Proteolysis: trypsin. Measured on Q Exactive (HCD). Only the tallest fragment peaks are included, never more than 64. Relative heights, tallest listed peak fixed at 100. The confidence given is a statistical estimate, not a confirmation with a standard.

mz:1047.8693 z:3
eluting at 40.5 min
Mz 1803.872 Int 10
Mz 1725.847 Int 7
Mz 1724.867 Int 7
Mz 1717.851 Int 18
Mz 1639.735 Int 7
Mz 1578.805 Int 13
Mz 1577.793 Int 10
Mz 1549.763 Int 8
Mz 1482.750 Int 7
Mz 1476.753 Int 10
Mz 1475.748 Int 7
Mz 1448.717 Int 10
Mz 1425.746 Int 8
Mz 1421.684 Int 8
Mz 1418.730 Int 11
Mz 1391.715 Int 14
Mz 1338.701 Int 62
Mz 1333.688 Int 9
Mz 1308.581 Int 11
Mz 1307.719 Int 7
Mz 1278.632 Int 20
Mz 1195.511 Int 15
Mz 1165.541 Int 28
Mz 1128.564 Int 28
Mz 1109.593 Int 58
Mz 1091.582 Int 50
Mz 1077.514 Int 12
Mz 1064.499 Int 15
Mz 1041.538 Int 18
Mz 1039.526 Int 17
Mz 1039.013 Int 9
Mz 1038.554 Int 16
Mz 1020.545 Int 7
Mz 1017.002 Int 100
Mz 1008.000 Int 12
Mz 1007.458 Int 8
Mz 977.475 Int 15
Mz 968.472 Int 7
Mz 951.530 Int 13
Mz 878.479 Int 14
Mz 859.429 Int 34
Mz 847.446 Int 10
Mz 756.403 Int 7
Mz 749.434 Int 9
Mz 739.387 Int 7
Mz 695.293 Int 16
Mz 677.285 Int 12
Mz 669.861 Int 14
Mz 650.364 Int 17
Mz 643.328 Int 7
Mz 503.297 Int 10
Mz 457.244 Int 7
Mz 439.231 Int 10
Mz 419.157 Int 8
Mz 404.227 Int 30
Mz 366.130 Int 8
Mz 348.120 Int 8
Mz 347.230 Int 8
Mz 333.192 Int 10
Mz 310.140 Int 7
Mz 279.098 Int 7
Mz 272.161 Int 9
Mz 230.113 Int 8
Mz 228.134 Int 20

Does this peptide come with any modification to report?
Modifications to report: none.

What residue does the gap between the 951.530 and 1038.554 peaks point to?
The peaks are 87.024 apart, matching serine (S) with residue mass 87.032.

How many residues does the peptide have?
The peptide is 31 residues long.

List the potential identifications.
SAIVTLTHGASAPPDGPSGSPLSYEVFVTQR
Confidence: 99%
Other possibilities: n/a

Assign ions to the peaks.
230.11 = internal TQ; 272.16 = b3+; 310.14 = internal PPD; 404.23 = y3+; 503.30 = y4+; 650.36 = y5+; 669.86 = y11++; 749.43 = y6+; 878.48 = y7+; 951.53 = b10+; 968.47 = y18++; 1008.00 = y19-H2O++; 1017.00 = y19++; 1020.55 = b11-H2O+; 1038.55 = b11+; 1041.54 = y8+; 1091.58 = b12-H2O+; 1109.59 = b12+; 1128.56 = y9+; 1338.70 = y11+; 1418.73 = b15+; 1425.75 = y12+; 1475.75 = b16+; 1476.75 = b16+ 13C; 1482.75 = y13+; 1803.87 = b20+

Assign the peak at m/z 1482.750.
m/z 1482.750 represents y13+, namely the last 13 residues (GSPLSYEVFVTQR), charge 1+.

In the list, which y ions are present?
y3, y4, y5, y6, y7, y8, y9, y11, y12, y13, y18 and y19.

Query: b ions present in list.
b3, b10, b11, b12, b15, b16 and b20.